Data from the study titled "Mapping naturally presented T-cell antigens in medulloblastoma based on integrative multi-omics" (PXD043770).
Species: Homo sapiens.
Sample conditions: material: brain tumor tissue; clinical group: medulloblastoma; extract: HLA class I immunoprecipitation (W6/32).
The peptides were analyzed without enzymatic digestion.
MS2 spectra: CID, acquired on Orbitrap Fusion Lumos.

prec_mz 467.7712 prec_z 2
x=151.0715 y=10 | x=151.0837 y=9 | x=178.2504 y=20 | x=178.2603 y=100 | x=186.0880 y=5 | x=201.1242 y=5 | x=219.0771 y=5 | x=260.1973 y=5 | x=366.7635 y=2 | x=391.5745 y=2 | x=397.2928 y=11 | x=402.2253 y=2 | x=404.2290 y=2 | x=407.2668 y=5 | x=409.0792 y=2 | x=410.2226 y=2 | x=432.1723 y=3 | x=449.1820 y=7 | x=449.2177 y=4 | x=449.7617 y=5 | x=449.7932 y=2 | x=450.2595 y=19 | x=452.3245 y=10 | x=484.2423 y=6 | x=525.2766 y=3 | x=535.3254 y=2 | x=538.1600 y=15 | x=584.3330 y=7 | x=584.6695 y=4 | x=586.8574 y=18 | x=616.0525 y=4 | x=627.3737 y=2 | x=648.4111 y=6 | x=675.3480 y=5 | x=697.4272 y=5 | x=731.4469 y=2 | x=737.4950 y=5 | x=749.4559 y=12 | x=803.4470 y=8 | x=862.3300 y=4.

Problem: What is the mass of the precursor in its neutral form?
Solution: 933.528 Da, the result of (m/z minus 1.00728) times 2.

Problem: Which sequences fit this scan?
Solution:
1) GQTLQFKL (prob. 99%)

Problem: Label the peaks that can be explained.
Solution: 260.20 -> y2, 407.27 -> y3, 535.33 -> y4, 648.41 -> y5, 749.46 -> y6, 186.09 -> b2, 675.35 -> b6, 803.45 -> b7, 402.23 -> b7++, 731.45 -> y6-H2O

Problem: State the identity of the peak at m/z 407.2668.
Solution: mz=407.2668; ion=y3; description=the last 3 residues (FKL), charge 1+